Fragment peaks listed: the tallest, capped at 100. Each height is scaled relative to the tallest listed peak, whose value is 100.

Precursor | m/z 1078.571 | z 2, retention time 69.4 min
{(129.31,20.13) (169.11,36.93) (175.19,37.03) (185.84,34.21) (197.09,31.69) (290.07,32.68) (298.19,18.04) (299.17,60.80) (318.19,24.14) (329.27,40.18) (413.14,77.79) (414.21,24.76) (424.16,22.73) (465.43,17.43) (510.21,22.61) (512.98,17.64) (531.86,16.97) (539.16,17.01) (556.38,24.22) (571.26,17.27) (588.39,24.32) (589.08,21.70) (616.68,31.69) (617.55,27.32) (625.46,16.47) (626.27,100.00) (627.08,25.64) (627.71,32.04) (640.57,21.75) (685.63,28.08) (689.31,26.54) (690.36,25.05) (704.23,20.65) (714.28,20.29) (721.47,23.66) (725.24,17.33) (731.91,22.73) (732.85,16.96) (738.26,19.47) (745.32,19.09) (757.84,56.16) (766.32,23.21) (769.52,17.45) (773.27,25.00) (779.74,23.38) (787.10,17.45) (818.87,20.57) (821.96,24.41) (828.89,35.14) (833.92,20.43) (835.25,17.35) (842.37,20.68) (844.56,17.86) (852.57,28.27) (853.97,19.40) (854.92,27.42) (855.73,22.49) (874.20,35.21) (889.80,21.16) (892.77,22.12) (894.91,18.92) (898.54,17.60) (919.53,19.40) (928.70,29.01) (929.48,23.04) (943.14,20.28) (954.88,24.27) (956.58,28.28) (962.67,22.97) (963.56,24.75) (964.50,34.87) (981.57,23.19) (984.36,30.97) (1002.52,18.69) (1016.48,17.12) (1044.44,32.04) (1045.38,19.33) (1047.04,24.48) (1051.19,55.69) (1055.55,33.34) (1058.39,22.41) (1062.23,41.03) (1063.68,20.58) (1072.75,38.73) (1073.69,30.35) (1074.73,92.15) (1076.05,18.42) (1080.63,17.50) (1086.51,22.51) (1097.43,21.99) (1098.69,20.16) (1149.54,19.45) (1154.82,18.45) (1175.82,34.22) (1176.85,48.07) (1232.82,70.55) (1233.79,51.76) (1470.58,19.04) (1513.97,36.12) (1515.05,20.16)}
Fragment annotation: 175.19 (y_1), 329.27 (y_3), 1175.82 (y_13), 1232.82 (y_14), 1513.97 (y_17), 757.84 (y_17++), 981.57 (b_10), 625.46 (b_6-H2O), 963.56 (b_10-H2O), 1233.79 (y_14 isotope), 1515.05 (y_17 isotope)
Putative IDs:
1. TEPVTDPALGPPGAAGVPLSPGR: 99%
Matched intensity: 15%; Bonds covered: 5 of 22; Measured neutral mass: 2155.127 Da; Order not shown by the fragments: T1-D6, P7-L9, P11-S20, P21-G22

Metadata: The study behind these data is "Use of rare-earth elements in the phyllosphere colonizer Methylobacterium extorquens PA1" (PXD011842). Species: Methylorubrum extorquens PA1. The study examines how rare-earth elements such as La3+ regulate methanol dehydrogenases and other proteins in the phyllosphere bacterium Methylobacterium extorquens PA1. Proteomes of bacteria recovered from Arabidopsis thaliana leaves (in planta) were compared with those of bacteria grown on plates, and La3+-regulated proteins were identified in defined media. Conditions of this sample: strain: PA1; material: bacterial cells; setting: in planta (Arabidopsis thaliana phyllosphere). Proteolytic enzyme: trypsin. Measured on Orbitrap Fusion (HCD). The fragment scans are low resolution (about ±0.5 m/z).